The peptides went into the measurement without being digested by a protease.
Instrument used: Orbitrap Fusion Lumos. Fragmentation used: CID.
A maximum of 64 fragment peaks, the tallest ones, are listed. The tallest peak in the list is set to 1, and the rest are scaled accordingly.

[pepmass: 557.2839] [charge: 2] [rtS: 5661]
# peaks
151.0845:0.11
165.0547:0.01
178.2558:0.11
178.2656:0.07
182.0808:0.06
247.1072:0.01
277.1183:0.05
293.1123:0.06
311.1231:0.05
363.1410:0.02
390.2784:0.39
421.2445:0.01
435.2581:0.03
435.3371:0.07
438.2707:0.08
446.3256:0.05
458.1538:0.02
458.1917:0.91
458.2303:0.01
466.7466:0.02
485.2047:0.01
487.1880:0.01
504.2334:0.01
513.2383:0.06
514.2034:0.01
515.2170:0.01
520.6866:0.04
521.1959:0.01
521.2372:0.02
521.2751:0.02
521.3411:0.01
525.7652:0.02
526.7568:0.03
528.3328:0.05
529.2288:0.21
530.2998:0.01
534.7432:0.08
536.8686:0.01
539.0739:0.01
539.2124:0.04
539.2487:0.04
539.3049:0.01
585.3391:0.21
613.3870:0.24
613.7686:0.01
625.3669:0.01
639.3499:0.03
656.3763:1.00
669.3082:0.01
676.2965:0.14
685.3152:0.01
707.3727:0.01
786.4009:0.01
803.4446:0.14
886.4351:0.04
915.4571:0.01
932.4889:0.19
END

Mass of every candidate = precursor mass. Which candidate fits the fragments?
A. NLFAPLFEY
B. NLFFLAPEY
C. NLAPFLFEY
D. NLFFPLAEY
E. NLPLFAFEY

E, i.e. NLPLFAFEY.

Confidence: firm
Ions assigned: 182.0808 = y1 | 277.1183 = FE internal | 293.1123 = y2-H2O | 311.1231 = y2 | 421.2445 = b4-NH3 | 438.2707 = b4 | 458.1917 = y3 | 529.2288 = y4 | 585.3391 = b5 | 639.3499 = b6-NH3 | 656.3763 = b6 | 676.2965 = y5 | 803.4446 = b7 | 886.4351 = y7 | 915.4571 = b8-NH3 | 932.4889 = b8